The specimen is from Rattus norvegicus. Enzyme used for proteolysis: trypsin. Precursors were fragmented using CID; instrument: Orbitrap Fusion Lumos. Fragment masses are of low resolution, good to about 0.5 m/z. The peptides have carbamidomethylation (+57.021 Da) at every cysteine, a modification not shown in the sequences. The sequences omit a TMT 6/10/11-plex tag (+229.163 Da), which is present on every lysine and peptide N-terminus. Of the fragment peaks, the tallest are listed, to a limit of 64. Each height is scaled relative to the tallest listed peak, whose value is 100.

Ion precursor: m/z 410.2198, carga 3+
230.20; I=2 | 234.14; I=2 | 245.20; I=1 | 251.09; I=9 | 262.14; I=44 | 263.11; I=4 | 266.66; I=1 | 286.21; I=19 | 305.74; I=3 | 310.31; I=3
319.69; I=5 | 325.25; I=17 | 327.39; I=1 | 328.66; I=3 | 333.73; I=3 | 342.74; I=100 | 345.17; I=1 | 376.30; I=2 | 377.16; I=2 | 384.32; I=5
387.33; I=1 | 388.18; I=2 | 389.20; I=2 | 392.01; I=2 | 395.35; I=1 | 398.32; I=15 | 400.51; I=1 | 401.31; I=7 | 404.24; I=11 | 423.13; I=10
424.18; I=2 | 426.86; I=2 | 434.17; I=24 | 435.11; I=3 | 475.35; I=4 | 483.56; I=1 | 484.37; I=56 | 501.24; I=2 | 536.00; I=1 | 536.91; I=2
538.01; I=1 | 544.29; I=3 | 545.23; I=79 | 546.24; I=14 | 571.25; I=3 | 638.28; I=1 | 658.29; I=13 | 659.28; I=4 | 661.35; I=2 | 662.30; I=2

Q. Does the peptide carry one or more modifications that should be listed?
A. No, nothing to report.

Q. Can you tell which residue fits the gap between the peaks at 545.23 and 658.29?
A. Measured gap 113.06 versus residue mass 113.08: a match to leucine or isoleucine (L/I).

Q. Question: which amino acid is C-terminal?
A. R, arginine.

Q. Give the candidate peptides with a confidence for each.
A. SLDLHGDSR
Assignment confidence: confident

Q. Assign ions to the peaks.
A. 262.14 is y2; 286.21 is y5²⁺; 342.74 is y6²⁺; 377.16 is y3; 398.32 is b5²⁺; 404.24 is parent-H2O³⁺; 434.17 is y4; 435.11 is y4 M+1; 484.37 is b7²⁺; 545.23 is b3; 546.24 is b3 M+1; 571.25 is y5; 658.29 is b4; 659.28 is b4 M+1

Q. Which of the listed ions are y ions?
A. y2, y3, y4, y5 and y6.

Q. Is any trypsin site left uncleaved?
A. Count: 0.

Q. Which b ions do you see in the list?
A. b3, b4, b5 and b7.